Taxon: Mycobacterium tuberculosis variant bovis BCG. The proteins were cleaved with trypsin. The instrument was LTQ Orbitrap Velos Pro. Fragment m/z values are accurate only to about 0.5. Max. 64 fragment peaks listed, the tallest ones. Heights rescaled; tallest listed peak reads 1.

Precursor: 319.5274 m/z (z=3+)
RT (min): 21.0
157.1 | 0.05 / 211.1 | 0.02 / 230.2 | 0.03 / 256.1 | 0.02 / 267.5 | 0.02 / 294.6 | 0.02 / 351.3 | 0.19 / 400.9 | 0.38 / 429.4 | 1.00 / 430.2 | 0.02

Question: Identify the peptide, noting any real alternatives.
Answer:
1. VGVLEAGRR, probability 0.99

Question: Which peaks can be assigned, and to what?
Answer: {"230.2": "y4^2+", "256.1": "b3", "351.3": "y6^2+", "400.9": "y7^2+", "429.4": "y8^2+"}

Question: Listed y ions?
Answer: y4, y6, y7 and y8.

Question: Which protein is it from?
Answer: Cholesterol oxidase (choD, P9WMV9), residues 30 to 38.